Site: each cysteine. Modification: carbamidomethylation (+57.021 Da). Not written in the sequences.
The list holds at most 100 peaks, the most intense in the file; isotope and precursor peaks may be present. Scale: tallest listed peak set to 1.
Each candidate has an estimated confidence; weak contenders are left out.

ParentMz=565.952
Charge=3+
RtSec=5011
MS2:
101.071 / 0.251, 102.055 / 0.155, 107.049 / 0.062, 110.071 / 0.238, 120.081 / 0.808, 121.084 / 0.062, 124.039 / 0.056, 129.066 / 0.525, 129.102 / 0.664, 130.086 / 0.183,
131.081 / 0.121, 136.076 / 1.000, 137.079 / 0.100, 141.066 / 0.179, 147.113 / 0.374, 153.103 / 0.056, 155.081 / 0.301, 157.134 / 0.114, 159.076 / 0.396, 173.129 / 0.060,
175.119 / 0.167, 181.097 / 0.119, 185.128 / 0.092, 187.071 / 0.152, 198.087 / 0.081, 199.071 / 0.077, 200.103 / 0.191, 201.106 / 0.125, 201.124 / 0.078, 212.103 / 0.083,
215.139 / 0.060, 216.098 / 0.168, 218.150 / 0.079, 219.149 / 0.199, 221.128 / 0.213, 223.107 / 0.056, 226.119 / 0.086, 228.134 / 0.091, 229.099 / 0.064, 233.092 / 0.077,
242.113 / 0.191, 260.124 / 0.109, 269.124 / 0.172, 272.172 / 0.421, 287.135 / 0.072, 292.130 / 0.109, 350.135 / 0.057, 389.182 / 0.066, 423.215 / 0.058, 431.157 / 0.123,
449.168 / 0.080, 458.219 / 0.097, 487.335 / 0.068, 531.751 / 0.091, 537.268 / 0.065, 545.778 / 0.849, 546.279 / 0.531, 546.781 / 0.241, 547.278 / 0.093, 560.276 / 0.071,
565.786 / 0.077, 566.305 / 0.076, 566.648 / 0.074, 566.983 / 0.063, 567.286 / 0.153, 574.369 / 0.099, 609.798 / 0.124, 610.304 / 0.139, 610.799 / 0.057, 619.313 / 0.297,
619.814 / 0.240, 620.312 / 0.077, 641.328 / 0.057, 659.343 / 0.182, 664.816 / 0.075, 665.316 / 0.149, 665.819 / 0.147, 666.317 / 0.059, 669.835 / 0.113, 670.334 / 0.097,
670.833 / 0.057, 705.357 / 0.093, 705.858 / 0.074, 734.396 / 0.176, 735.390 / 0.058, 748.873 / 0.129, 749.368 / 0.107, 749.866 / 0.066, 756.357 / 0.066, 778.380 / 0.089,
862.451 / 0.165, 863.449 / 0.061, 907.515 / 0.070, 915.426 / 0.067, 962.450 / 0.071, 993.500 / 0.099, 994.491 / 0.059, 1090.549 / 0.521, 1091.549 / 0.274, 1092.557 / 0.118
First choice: AGASATFPMQCSALRK (90%)
Modifications: only the fixed ones
Molecular formula: C71H118N22O22S2
Matched intensity: 54%
Bonds covered: 12 of 15
Precursor neutral mass: 1694.834 Da
Labelled peaks:
| m/z | ion |
|---|---|
| 545.778 | y9^2 |
| 120.081 | imm. F |
| 129.102 | y1-H2O |
| 546.279 | y9^2+i |
| 129.066 | b2 |
| 1090.549 | y9 |
| 147.113 | y1 |
| 619.313 | y10^2 |
| 1091.549 | y9+i |
| 101.071 | a2 |
| 546.781 | y9^2+2i |
| 619.814 | y10^2+i |
| 200.103 | b3 |
| 242.113 | internal SAT-H2O |
| 130.086 | y1-NH3 |
| 734.396 | y6 |
| 269.124 | b4-H2O |
| 216.098 | internal GAS |
| 862.451 | y7 |
| 610.304 | y10-H2O^2 |
| 748.873 | y13^2 |
| 1092.557 | y9+2i |
| 669.835 | y11^2 |
| 260.124 | internal SAT |
| 749.368 | y13^2+i |
| 574.369 | y5 |
| 993.500 | y8 |
| 670.334 | y11^2+i |
| 547.278 | y9^2+3i |
| 705.357 | y12^2 |
| 198.087 | internal GAS-H2O |
| 620.312 | y10^2+2i |
| 705.858 | y12^2+i |
| 287.135 | b4 |
| 560.276 | precursor-NH3^3 |
| 487.335 | y4 |
| 749.866 | y13^2+2i |
| 537.268 | y9-NH3^2 |
| 121.084 | imm. F+i |
| 863.449 | y7+i |
| 423.215 | y7-NH3^2 |
| 670.833 | y11^2+2i |

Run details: Organism of origin: Homo sapiens. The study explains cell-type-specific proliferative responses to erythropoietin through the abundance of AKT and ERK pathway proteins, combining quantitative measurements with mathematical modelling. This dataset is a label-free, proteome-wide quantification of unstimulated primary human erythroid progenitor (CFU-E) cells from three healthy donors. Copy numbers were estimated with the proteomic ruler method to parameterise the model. Sample conditions: strain: primary erythroid progenitor (CFU-E) cells; material: whole cell lysate; clinical group: healthy donor; treatment: unstimulated, growth factor deprived; method: label-free LC-MS/MS, Q Exactive. The spectra were recorded with HCD fragmentation.